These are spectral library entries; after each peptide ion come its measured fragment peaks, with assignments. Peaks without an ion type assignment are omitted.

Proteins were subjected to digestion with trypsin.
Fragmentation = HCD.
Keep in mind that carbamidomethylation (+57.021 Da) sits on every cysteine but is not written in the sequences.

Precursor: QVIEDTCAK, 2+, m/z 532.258
129.102 439 y1-H2O
147.113 433 y1
200.139 660 a2
201.123 675 y2-NH3
210.123 226 b2-H2O
228.134 220 b2
479.228 282 y4
523.252 917 precursor-H2O(2+)
594.255 514 y5
705.287 215 y6-H2O
723.297 999 y6
836.381 991 y7
P(correct): 99%

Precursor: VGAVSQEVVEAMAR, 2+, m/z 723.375
157.097 110 b2
175.119 121 y1
228.134 488 b3
299.208 227 a4
327.203 71 b4
448.234 120 y4
577.276 178 y5
676.345 295 y6
714.376 105 precursor-H2O(2+)
775.413 336 y7
904.456 409 y8
1032.514 290 y9
1119.546 999 y10
1218.614 96 y11
P(correct): 99%

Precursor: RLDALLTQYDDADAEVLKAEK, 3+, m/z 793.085
230.113 149 int TQ
341.716 53 b6(2+)
347.192 159 y3
383.234 197 b7-H2O(2+)
385.219 77 b3
392.240 100 b7(2+)
394.124 85 int YDD
444.263 85 y8(2+)
447.264 58 b8-H2O(2+)
456.256 95 b4
475.287 198 y4
501.776 65 y9(2+)
537.295 60 y10(2+)
537.798 70 b9(2+)
569.340 620 b5
588.371 215 y5
594.808 64 y11(2+)
652.825 51 b11(2+)
654.429 100 a6
682.424 999 b6
687.439 214 y6
733.853 91 y13(2+)
765.461 202 b7-H2O
783.471 398 b7
787.408 77 precursor-NH3(3+)
789.373 60 y14-NH3(2+)
816.481 199 y7
883.535 78 a8
887.518 278 y8
911.530 719 b8
1002.545 366 y9
1073.582 226 y10
1188.608 276 y11
1303.634 404 y12
1304.640 407 b11
1466.697 295 y13
1490.708 90 b13
P(correct): 90%